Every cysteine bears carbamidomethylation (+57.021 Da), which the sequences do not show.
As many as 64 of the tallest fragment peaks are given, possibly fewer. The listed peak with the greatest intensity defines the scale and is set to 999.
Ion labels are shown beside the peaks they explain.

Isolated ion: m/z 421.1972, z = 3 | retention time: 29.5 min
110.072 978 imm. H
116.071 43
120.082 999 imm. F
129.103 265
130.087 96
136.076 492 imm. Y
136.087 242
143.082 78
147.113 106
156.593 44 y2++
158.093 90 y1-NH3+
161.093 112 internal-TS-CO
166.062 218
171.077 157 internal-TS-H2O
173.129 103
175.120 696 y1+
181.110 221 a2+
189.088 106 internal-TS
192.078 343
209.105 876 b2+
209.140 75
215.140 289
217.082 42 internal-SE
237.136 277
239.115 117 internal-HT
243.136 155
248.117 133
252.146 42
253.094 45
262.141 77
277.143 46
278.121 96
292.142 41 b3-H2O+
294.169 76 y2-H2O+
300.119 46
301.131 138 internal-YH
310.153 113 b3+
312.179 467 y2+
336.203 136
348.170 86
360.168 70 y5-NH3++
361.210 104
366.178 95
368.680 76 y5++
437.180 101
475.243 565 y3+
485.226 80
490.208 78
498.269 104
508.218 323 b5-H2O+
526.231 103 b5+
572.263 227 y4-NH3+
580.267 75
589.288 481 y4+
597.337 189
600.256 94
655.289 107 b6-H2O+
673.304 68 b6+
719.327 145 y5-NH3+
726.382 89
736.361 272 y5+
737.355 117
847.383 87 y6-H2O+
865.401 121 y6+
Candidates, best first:
- AHTSEFNYHR (confidence 0.99)
Modified residues: none
Precursor error: +4.9 ppm
Intensity explained: 67%
Bonds covered: 8 of 9
Neutral mass: 1260.570 Da

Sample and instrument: The sample under study is from Homo sapiens. The technique used to fragment the peptides was HCD.